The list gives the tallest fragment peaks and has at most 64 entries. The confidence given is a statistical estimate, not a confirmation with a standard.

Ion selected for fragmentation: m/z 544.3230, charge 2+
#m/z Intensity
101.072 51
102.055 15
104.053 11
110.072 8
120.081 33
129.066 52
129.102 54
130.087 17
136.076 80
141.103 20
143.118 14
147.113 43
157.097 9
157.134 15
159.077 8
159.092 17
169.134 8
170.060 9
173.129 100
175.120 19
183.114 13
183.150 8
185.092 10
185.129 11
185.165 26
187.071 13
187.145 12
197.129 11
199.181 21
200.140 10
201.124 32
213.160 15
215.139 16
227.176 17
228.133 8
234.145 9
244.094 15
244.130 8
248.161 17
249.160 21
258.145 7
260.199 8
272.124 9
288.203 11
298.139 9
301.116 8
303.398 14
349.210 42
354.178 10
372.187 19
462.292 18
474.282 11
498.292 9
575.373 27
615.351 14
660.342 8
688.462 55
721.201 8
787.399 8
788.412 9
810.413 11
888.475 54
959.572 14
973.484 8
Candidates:
1. GAN[+0.9840]GVILITTK - 98%
Modified residues: deamidation on N3
Theoretical neutral mass: 1086.6285 Da
Error: +2.7 ppm
Explained intensity: 33%
Bonds covered: 9 of 10
Measured neutral mass: 1086.631 Da
Stretches of unproven order: G1-A2
Assignments: 101.072 = a2; 129.066 = b2; 129.102 = y1-H2O; 130.087 = y1-NH3; 147.113 = y1; 244.094 = b3; 248.161 = y2; 272.124 = N[+0.9840]GV internal; 301.116 = b4; 349.210 = y3; 462.292 = y4; 575.373 = y5; 688.462 = y6; 959.572 = y9

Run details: Protein digestion was performed with trypsin. These are HCD spectra.